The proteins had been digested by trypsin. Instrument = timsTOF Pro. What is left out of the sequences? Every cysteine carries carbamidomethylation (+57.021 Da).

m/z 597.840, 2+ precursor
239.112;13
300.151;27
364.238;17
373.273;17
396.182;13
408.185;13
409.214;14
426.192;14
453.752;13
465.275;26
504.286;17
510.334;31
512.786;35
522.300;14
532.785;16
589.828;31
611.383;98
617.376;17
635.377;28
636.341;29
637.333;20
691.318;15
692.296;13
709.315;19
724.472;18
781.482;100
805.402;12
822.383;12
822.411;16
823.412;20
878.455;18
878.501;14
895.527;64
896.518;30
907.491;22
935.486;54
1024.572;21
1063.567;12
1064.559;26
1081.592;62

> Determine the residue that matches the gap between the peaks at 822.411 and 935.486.
Gap: 113.075 | Match: leucine or isoleucine (L/I) | Residue mass: 113.084

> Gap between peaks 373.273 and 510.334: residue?
Observed 137.061, residue mass 137.059, matched to histidine (H).

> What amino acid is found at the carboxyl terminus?
It is lysine (K).

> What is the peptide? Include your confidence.
LGENGITHLIK (99%)

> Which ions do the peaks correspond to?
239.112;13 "TH internal"
300.151;27 "b3"
364.238;17 "unknown"
373.273;17 "y3"
396.182;13 "b4-H2O"
408.185;13 "unknown"
409.214;14 "GITH internal"
426.192;14 "unknown"
453.752;13 "unknown"
465.275;26 "ITHL internal"
504.286;17 "y9-NH3²⁺"
510.334;31 "y4"
512.786;35 "y9²⁺"
522.300;14 "unknown"
532.785;16 "y10-NH3²⁺"
589.828;31 "unknown"
611.383;98 "y5"
617.376;17 "unknown"
635.377;28 "unknown"
636.341;29 "unknown"
637.333;20 "unknown"
691.318;15 "unknown"
692.296;13 "unknown"
709.315;19 "unknown"
724.472;18 "y6"
781.482;100 "y7"
805.402;12 "unknown"
822.383;12 "unknown"
822.411;16 "b8"
823.412;20 "unknown"
878.455;18 "unknown"
878.501;14 "y8-NH3"
895.527;64 "y8"
896.518;30 "unknown"
907.491;22 "a9"
935.486;54 "b9"
1024.572;21 "y9"
1063.567;12 "y10-H2O"
1064.559;26 "y10-NH3"
1081.592;62 "y10"

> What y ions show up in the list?
y3, y4, y5, y6, y7, y8, y9 and y10.

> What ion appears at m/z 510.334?
m/z 510.334 is labelled y4, which refers to the last 4 residues (HLIK), charge 1+.

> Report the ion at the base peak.
Identity of m/z 781.482: y7 - the last 7 residues (GITHLIK), charge 1+.

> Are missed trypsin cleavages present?
The peptide contains none.